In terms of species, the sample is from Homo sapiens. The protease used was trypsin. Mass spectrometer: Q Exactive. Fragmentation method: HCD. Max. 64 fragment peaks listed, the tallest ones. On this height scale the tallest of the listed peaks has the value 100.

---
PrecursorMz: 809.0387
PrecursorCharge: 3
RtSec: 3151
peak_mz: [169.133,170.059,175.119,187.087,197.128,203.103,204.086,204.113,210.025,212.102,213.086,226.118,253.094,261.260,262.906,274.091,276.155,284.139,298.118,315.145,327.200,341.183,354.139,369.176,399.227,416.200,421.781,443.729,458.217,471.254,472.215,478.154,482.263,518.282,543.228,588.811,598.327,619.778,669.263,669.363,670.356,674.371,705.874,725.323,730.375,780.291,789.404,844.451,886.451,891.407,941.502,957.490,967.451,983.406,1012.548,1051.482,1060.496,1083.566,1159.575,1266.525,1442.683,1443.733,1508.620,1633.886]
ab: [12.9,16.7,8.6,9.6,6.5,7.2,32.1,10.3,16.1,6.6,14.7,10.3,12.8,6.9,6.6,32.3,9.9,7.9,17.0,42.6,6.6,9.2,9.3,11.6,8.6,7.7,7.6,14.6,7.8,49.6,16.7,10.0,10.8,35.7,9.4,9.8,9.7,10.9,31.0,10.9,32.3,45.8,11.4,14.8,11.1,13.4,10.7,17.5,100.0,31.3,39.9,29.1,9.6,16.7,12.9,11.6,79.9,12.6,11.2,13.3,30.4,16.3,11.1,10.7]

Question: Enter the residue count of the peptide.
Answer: 20 residues in total.

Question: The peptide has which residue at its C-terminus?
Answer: Lysine (K).

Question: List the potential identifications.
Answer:
- WQWETHDPWVCAPDGVLEEK | 0.99

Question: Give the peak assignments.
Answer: 203.103 y3++, 276.155 y2+, 298.118 b2-NH3+, 315.145 b2+, 354.139 internal-THD, 369.176 internal-PDGV, 399.227 internal-GVLE, 443.729 y8++, 482.263 internal-PDGVL, 518.282 y4+, 674.371 y6+, 789.404 y7+, 886.451 y8+, 957.490 y9+, 983.406 b7+, 1060.496 y10+, 1159.575 y11+, 1266.525 b9+